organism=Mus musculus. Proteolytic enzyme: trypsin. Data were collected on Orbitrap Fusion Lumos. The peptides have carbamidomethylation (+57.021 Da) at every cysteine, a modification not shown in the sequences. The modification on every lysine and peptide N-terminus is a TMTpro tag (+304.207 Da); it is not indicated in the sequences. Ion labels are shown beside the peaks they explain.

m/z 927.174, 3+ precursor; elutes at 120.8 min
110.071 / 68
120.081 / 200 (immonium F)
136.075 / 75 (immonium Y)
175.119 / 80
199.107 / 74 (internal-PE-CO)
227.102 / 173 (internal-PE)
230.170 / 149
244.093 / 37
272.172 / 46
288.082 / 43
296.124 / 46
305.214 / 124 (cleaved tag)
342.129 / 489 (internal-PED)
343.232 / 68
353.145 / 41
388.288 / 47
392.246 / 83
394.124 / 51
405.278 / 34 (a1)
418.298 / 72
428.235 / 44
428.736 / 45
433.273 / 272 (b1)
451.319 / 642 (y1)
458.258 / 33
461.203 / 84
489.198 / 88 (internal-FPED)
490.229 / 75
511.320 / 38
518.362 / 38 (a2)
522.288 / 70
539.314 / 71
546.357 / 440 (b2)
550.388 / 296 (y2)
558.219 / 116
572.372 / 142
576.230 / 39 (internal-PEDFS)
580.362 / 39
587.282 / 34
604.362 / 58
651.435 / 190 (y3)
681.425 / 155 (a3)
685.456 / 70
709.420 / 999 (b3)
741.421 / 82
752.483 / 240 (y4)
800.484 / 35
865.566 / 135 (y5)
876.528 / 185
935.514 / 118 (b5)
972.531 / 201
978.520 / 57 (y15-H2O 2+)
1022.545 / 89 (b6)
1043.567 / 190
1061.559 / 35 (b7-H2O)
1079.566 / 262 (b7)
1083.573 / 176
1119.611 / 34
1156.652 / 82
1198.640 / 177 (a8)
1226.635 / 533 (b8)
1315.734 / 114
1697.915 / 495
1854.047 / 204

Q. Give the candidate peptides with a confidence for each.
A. QLYPESGFPEDFSILTTVK (99%)

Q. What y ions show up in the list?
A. y1, y2, y3, y4 and y5.